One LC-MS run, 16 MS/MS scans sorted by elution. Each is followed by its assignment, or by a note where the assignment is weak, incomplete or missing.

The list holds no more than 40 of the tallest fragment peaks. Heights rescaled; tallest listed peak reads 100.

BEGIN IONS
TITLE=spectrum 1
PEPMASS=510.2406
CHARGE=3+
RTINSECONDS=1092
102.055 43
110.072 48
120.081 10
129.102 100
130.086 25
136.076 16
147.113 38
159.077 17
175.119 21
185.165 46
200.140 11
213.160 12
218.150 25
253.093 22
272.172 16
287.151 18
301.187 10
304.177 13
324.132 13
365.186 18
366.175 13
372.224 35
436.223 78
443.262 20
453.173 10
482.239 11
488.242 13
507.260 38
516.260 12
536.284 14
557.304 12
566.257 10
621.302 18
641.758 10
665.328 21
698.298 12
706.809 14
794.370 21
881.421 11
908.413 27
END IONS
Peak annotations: 102.055 immonium E, 110.072 immonium H, 129.102 y1-H2O, 130.086 y1-NH3, 147.113 y1, 185.165 a2, 200.140 y2-H2O, 213.160 b2, 218.150 y2, 253.093 internal DH, 301.187 y3-CH4SO, 324.132 internal DHA, 365.186 y3, 366.175 internal LDH, 372.224 y4-CH4SO, 436.223 y4, 443.262 y5-CH4SO, 453.173 internal DHAE, 507.260 y5, 536.284 b5, 557.304 y6-CH4SO, 621.302 y6, 665.328 b6, 706.809 y13-NH3 2+, 794.370 b7, 908.413 b8
Possible sequences:
1. VLDHAEENNAAM[Oxidation]AK [99%]
PTMs: oxidation on M12; Protein's organism: Mus musculus

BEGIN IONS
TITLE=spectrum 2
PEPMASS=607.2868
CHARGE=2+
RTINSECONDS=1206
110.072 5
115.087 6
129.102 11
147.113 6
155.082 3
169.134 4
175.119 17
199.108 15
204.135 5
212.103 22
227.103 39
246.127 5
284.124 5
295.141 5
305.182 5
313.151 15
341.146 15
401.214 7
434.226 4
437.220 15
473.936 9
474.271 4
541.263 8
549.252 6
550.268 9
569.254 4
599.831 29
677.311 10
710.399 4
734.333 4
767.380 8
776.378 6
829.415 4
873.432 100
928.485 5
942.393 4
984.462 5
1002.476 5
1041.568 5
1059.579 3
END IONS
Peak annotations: 129.102 y1-H2O, 147.113 y1, 155.082 internal GP, 199.108 internal PE-CO, 204.135 y2, 212.103 b3, 227.103 internal PE, 284.124 internal GPE, 305.182 y3, 313.151 a4, 341.146 b4, 434.226 y4, 437.220 y8 2+, 541.263 y10-H2O 2+, 549.252 y5, 550.268 y10 2+, 569.254 internal PVQDE, 677.311 y6, 776.378 y7, 873.432 y8, 984.462 y9-H2O, 1002.476 y9
Possible sequences:
1. GGPEPVQDETGK [99%]
PTMs: none; Protein's organism: Mus musculus

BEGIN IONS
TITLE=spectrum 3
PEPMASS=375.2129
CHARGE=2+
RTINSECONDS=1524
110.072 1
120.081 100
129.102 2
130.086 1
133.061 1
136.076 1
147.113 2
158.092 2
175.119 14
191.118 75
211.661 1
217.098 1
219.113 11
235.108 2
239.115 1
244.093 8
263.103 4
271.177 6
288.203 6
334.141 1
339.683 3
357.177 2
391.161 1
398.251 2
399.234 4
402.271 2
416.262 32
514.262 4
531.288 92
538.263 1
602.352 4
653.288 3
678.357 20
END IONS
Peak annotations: 120.081 immonium F, 129.102 y1-H2O, 130.086 y1-NH3, 147.113 y1, 191.118 a2, 219.113 b2, 357.177 internal AEVG, 402.271 y4, 602.352 y6
Possible sequences:
1. FAEVGVK [95%]
PTMs: none; Protein's organism: Mus musculus

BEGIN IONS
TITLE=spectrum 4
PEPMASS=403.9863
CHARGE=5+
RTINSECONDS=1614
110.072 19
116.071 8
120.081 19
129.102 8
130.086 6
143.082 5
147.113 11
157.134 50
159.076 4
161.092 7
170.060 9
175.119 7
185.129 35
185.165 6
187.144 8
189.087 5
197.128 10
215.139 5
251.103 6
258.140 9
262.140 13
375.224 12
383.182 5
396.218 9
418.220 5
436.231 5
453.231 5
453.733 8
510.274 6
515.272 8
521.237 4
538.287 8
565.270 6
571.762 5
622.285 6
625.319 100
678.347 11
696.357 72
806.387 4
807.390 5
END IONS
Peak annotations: 110.072 immonium H, 175.119 y1, 258.140 y4 2+, 418.220 y3, 515.272 y4, 571.762 y10-H2O 2+
Possible sequences:
1. WHC[Carbamidomethyl]GTTLHGEQGHPWGR [60%]

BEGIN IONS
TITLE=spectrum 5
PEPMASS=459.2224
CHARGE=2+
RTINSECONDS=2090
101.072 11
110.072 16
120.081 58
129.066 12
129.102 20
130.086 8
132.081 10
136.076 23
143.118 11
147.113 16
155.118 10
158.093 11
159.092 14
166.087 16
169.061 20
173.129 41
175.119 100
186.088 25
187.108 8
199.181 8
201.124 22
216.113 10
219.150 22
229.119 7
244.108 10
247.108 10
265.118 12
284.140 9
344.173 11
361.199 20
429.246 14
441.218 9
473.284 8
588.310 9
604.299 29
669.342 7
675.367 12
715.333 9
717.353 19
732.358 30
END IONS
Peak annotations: 101.072 immonium Q, 158.093 a2, 159.092 immonium W, 169.061 b2-NH3, 175.119 y1, 186.088 b2, 344.173 y2-NH3, 361.199 y2, 604.299 y4, 715.333 y5-NH3, 732.358 y5
Possible sequences:
1. GQQGWWR [95%]
PTMs: none; Protein's organism: Mus musculus

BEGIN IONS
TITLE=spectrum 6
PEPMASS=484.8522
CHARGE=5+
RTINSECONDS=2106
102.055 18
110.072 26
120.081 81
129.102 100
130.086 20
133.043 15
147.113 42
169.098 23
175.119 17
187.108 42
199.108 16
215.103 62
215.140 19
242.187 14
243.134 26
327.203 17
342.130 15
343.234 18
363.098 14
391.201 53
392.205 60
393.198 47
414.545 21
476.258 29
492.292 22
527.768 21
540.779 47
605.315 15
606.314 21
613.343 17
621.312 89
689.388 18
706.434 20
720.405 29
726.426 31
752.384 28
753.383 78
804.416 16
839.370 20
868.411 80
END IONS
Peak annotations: 102.055 immonium E, 110.072 immonium H, 129.102 y1-H2O, 130.086 y1-NH3, 147.113 y1, 242.187 b2, 342.130 internal PED, 343.234 y3, 414.545 y10 3+, 476.258 b8 2+, 540.779 b9 2+, 621.312 y10 2+
Possible sequences:
1. IKPHLM[Oxidation]SQEVPEDWDKQPVK [90%]
PTMs: oxidation on M6; Protein's organism: Mus musculus

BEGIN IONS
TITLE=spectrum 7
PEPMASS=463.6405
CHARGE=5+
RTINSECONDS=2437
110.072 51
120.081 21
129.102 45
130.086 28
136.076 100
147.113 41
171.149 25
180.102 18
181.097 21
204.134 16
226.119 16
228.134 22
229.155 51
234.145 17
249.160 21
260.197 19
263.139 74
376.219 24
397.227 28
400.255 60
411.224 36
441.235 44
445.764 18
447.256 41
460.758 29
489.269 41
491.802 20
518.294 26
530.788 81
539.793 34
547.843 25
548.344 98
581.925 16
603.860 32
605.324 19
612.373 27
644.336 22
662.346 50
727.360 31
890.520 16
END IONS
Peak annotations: 110.072 immonium H, 129.102 y1-H2O, 130.086 y1-NH3, 136.076 immonium Y, 147.113 y1, 260.197 y2, 581.925 b15 3+, 727.360 b7-CH4SO
Possible sequences:
1. LM[Oxidation]KEDGTTLHDGYHELVVLK [60%]
Another precursor seems to contribute: RFHPPSVVGTLGSAAAASK, charge 4, m/z 464.01; its peaks: 234.145 y2, 376.219 y4, 441.235 b3, 447.256 y5, 518.294 y6, 605.324 y7, 662.346 y8

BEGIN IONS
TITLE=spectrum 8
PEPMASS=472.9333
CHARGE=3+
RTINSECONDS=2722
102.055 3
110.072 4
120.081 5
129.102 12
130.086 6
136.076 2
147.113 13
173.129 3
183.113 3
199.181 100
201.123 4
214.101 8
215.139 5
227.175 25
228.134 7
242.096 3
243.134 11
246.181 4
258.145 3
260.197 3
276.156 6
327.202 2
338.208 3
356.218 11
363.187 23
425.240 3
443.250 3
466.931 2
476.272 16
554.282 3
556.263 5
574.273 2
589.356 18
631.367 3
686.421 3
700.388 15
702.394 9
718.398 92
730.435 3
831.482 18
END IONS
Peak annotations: 102.055 a1, 110.072 immonium H, 129.102 y1-H2O, 130.086 y1-NH3, 147.113 y1, 260.197 y2, 466.931 precursor-H2O 3+, 556.263 b5-H2O, 574.273 b5, 631.367 y5, 730.435 y6
Possible sequences:
1. EGHIHIVEELLK [90%]
PTMs: none; Protein's organism: Mus musculus
Another precursor seems to contribute: LIEILSEK, charge 2, m/z 472.79; its peaks: 227.175 b2, 276.156 y2, 356.218 b3, 363.187 y3, 476.272 y4, 589.356 y5, 718.398 y6, 831.482 y7

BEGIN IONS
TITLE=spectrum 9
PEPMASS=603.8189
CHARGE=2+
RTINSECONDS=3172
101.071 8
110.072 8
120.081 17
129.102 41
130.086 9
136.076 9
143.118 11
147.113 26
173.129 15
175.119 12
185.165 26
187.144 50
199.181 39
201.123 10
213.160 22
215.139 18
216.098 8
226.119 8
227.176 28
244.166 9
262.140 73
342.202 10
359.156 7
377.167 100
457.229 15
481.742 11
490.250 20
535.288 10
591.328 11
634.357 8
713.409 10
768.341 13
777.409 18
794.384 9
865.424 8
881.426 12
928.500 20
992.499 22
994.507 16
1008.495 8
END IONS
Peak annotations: 101.071 immonium Q, 175.119 y1, 187.144 a2, 215.139 b2, 591.328 y5, 713.409 y6-CH4SO, 777.409 y6, 928.500 y8-CH4SO, 992.499 y8
Possible sequences:
1. TLSQWVM[Oxidation]GIR [90%]
PTMs: oxidation on M7; Protein's organism: Mus musculus

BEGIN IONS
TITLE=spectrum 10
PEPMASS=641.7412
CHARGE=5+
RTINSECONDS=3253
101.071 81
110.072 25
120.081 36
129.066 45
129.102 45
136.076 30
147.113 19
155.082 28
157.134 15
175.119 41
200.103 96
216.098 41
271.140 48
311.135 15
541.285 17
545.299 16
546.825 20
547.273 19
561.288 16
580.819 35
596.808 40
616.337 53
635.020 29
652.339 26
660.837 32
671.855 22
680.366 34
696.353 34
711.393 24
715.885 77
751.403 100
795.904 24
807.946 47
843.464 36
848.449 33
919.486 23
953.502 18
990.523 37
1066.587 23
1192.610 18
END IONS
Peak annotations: 101.071 a2, 110.072 immonium H, 129.066 b2, 175.119 y1, 200.103 b3, 271.140 b4, 541.285 y4, 545.299 y10 2+, 547.273 b12 2+, 580.819 y11 2+, 596.808 b13 2+, 616.337 y12 2+, 660.837 b14 2+, 671.855 y13-NH3 2+, 680.366 y13 2+, 696.353 b15 2+, 711.393 y6, 715.885 y14 2+, 751.403 y15 2+, 795.904 b17 2+, 807.946 y16 2+, 843.464 y17 2+, 848.449 y7, 919.486 y8, 990.523 y9, 1192.610 b13
Possible sequences:
1. GAAAQGQTHTVAVQAQALAAQAAVAAHAVQTHR [99%]
PTMs: none; Protein's organism: Mus musculus

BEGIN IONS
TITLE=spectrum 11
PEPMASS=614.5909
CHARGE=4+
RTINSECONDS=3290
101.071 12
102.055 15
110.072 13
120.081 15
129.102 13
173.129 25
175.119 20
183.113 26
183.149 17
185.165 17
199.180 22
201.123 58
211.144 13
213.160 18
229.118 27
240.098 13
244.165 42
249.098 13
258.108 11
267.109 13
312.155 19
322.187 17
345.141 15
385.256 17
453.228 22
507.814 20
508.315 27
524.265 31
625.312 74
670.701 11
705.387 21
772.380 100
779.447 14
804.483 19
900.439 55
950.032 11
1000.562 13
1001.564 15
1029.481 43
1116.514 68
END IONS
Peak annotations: 101.071 immonium Q, 110.072 immonium H, 129.102 y1-H2O, 201.123 a2, 229.118 b2, 244.165 y2, 705.387 y18 3+, 779.447 y13 2+, 950.032 y16 2+
Possible sequences:
1. LDLSQNNLHILRPQNLDNLPK [90%]
PTMs: none; Protein's organism: Mus musculus

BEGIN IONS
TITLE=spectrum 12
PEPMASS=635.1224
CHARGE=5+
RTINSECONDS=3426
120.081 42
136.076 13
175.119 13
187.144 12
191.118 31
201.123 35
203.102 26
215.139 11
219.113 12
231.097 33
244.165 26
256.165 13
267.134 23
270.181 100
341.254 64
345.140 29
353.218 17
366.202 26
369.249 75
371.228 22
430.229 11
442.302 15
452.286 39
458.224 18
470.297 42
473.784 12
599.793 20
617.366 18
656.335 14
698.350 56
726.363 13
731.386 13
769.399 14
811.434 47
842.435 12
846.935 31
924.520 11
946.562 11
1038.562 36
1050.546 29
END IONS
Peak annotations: 120.081 immonium F, 175.119 y1, 599.793 y10 2+, 656.335 y11 2+, 731.386 y20 3+, 769.399 y21 3+
Possible sequences:
1. SSC[Carbamidomethyl]SLIAFNSDRPGVLGVISLEGHEENKR [60%]
Another precursor seems to contribute: TENLLGSYFPK, charge 2, m/z 634.83; its peaks: 231.097 b2, 244.165 y2, 345.140 b3, 458.224 b4, 698.350 y6, 811.434 y7, 924.520 y8, 1038.562 y9

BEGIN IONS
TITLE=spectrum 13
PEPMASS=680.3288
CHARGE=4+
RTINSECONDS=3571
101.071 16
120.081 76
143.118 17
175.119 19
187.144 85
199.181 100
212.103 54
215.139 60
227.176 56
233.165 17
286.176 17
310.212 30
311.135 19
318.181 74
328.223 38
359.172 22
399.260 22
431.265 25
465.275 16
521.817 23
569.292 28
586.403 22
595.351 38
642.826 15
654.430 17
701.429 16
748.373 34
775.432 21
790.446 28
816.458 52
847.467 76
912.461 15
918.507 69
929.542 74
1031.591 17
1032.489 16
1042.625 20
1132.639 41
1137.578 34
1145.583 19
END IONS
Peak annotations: 101.071 immonium Q, 120.081 immonium F, 175.119 y1, 311.135 b3-H2O, 569.292 y11 2+, 642.826 y12 2+, 748.373 y14 2+, 912.461 y9, 1137.578 y11
Possible sequences:
1. EAQIFDYNEIPNFPQSTVQGHAGR [60%]
Another precursor seems to contribute: GLFIIDDKGILR, charge 2, m/z 680.40; its peaks: 318.181 b3, 431.265 b4, 586.403 y5, 701.429 y6, 816.458 y7, 929.542 y8, 1042.625 y9

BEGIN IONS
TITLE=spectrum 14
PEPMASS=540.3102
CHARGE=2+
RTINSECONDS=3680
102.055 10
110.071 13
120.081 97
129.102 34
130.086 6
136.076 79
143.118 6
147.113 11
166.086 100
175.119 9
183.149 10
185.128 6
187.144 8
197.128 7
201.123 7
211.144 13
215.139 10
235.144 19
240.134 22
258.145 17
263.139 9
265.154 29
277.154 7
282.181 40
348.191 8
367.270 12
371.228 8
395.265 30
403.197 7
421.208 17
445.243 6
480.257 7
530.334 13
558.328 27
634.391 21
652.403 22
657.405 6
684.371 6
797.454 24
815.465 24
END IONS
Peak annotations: 102.055 immonium E, 120.081 immonium F, 166.086 y1, 265.154 y2, 684.371 b6-H2O, 797.454 b7-H2O, 815.465 b7
Possible sequences:
1. QEALLFLVF [90%]
PTMs: none; Protein's organism: Mus musculus

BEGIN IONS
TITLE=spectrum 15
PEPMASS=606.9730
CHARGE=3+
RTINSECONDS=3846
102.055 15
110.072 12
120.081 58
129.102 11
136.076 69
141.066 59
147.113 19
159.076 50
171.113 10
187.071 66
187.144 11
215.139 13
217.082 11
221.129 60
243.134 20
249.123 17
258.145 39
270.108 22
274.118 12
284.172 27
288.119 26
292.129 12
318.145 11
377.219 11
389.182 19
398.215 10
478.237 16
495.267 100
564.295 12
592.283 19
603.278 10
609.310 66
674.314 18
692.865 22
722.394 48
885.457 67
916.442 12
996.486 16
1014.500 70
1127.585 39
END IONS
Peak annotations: 102.055 immonium E, 110.072 immonium H, 120.081 immonium F, 129.102 y1-H2O, 136.076 immonium Y, 147.113 y1, 159.076 a2, 171.113 internal GL, 187.071 b2, 215.139 internal LE-CO, 217.082 internal DT, 221.129 internal TF-CO, 243.134 internal LE, 249.123 internal TF, 258.145 internal SGL, 270.108 b3-H2O, 274.118 internal FSG-H2O, 284.172 y2, 288.119 b3, 292.129 internal FSG, 398.215 y3, 478.237 y4-NH3, 495.267 y4, 564.295 y9 2+, 592.283 y5-NH3, 609.310 y5, 674.314 b7-H2O, 692.865 y12 2+, 722.394 y6, 885.457 y7, 916.442 b9-H2O, 996.486 y8-H2O, 1014.500 y8, 1127.585 y9
Possible sequences:
1. ADTFSGLLEYLNPNHK [99%]
PTMs: none; Protein's organism: Mus musculus

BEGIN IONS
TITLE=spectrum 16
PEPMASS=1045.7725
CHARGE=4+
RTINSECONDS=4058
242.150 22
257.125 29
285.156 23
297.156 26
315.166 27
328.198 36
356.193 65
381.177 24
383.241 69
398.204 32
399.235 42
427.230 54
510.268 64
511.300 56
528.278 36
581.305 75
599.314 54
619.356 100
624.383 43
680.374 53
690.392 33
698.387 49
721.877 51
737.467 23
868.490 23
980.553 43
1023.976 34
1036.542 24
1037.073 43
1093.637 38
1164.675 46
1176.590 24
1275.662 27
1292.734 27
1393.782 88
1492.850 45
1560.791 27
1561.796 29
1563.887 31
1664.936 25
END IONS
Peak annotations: 328.198 a3, 356.193 b3, 721.877 y12 2+, 1023.976 y18 2+, 1176.590 b12-H2O
Possible sequences:
1. QNLLQAAGNVGQASGELLQQIGESDTDPHFQDVLM[Oxidation]QLAK [60%]

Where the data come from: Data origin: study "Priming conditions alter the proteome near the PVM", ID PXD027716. The specimen is from Mus musculus. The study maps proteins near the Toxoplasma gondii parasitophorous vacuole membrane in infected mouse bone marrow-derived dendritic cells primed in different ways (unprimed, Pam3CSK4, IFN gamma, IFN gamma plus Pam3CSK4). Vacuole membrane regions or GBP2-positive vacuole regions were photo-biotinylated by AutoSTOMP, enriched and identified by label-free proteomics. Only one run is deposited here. Experimental condition: strain: T. gondii ME49 expressing GFP and luciferase; material: bone marrow-derived dendritic cells; treatment: Toxoplasma gondii infection; time: 2 h post-infection. Proteolytic enzyme: trypsin. Acquisition: HCD on Q Exactive HF.